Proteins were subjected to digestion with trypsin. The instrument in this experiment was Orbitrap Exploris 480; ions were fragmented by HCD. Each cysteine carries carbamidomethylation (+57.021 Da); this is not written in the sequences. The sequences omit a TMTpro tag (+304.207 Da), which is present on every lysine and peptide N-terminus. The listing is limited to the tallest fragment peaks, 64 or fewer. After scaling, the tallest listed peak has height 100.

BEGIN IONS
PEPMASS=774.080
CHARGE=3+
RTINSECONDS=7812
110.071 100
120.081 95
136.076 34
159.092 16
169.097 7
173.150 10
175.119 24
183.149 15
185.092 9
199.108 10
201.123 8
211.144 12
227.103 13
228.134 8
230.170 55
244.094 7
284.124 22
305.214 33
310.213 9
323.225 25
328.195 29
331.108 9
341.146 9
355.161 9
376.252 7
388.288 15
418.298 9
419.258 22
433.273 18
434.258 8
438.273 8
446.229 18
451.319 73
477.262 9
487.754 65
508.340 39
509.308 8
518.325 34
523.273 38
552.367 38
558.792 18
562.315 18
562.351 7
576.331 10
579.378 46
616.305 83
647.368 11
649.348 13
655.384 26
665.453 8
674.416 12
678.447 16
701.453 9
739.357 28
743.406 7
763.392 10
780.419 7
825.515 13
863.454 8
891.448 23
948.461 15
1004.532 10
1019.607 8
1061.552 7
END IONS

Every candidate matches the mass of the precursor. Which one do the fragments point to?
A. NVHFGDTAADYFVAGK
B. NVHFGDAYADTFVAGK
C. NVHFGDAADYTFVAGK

Pick C, NVHFGDAADYTFVAGK.

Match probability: 0.99
Ions assigned:
m/z 110.071: H immonium
m/z 120.081: F immonium
m/z 136.076: Y immonium
m/z 228.134: int VAG
m/z 244.094: int GDA
m/z 305.214: whole tag
m/z 328.195: b(3)^2
m/z 419.258: b(1)
m/z 451.319: y(1)
m/z 487.754: b(6)^2
m/z 508.340: y(2)
m/z 518.325: b(2)
m/z 523.273: b(7)^2
m/z 558.792: b(8)^2
m/z 562.351: y(3)-NH3
m/z 579.378: y(3)
m/z 616.305: b(9)^2
m/z 655.384: b(3)
m/z 678.447: y(4)
m/z 739.357: b(11)-H2O^2
m/z 825.515: y(5)